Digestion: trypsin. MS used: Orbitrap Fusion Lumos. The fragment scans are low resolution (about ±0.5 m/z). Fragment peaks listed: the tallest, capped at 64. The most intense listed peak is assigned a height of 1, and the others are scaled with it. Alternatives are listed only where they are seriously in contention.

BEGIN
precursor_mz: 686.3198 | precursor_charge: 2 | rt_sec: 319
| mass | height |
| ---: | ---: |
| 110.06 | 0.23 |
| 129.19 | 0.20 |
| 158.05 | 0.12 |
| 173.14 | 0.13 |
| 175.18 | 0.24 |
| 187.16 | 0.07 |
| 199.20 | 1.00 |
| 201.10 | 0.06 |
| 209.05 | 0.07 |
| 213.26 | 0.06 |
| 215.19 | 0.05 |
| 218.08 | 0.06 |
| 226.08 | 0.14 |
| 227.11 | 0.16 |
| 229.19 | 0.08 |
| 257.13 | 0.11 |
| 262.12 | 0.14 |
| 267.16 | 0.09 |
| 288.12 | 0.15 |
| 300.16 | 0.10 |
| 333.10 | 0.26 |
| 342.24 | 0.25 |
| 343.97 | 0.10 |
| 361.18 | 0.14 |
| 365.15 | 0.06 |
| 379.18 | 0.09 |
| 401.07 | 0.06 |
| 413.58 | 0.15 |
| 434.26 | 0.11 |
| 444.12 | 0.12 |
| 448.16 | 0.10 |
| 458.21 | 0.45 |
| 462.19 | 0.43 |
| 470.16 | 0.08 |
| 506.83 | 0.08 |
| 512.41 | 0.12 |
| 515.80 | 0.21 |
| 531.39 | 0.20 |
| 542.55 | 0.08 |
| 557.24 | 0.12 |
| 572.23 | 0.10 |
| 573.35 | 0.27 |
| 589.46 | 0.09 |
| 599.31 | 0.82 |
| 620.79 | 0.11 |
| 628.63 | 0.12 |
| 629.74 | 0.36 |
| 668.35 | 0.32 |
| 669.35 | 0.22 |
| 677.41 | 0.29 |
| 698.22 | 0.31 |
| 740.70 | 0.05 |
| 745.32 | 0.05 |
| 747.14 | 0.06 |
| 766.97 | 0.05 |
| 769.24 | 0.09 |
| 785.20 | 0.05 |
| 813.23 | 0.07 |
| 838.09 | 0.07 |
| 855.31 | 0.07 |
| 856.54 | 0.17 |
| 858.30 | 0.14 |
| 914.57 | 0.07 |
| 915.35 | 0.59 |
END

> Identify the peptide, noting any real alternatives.
LLDDGC(+57.02)VHEASR
Reliability: high, 99%
Alternatives: -

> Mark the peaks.
y1+ 175.18 | y2+ 262.12 | y3+ 333.10 | y4+ 462.19 | y5+ 599.31 | y6+ 698.22 | y7+ 858.30 | y8+ 915.35 | y8++ 458.21 | y9++ 515.80 | y10++ 573.35 | y11++ 629.74 | b2+ 227.11 | b3+ 342.24 | y1-NH3+ 158.05 | b2-H2O+ 209.05 | a2+ 199.20 | a7+ 745.32 | prec-H2O++ 677.41 | immonium H 110.06

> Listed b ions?
b2 and b3.